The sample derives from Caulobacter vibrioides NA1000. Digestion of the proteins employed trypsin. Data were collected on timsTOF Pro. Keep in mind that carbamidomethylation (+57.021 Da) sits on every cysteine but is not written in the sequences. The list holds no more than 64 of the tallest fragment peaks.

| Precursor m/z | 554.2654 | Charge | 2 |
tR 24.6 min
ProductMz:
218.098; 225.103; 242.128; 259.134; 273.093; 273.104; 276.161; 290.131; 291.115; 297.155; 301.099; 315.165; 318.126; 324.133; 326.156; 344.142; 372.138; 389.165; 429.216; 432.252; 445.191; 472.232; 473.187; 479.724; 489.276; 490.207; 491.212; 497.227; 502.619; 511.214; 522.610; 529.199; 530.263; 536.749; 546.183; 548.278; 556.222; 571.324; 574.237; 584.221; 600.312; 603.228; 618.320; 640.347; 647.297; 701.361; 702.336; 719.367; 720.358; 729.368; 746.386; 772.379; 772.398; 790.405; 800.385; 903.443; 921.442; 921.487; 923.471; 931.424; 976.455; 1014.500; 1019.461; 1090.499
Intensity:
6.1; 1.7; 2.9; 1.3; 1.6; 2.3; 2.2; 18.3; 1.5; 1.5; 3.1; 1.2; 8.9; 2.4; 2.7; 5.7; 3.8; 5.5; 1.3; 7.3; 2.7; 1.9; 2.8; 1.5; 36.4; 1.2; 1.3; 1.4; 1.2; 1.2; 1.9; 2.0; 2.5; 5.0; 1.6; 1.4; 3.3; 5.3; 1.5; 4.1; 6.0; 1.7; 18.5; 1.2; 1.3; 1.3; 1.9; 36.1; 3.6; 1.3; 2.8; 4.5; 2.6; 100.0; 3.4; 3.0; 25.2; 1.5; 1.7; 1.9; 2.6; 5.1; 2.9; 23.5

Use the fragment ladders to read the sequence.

The uncharged mass of the precursor at m/z 554.2654 (2+) is 1106.516 Da.

The y series is read from the C-terminus and starts from water plus a proton (19.018):
y2 276.161: +257.143 = a gap that fits E + K, or R + T (order open)
y(n) 432.252: +156.091 = a gap that fits R, or G + V (order open)
y(n) 489.276: +57.024 = G
y(n) 618.320: +129.044 = E
y(n) 719.367: +101.047 = T
y(n) 790.405: +71.038 = A
y(n) 921.442: +131.037 = M
From: last y ion; to: whole peptide (MH+); difference: 186.08 = W

The b ladder begins at 1.007 (a proton) and is read from the N-terminus:
b2 318.126: +317.119 = a gap that fits M + W (order open)
b3 389.165: +71.039 = A
b4 490.207: +101.042 = T

The steps fix WMATEG[gap 156.091][gap 257.143], where a mass stands for residues that they leave open.

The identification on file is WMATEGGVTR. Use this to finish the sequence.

GV accounts for the 156.091 gap (calc. 156.090).
TR accounts for the 257.143 gap (calc. 257.149).
Total: 1106.518 Da calculated, 1106.516 Da from the precursor.

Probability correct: 99%
Fragment assignments: y(8) (790.405), y(5) (489.276), y(7) (719.367), y(9) (921.442), y(6) (618.320), a(2) (290.131), b(2) (318.126), y(4) (432.252), y(6)-H2O (600.312), b(3) (389.165), y(9)-H2O (903.443), y(8)-H2O (772.398), y(2) (276.161), y(7)-NH3 (702.336), y(7)-H2O (701.361), int(GGVT) (315.165), b(4) (490.207)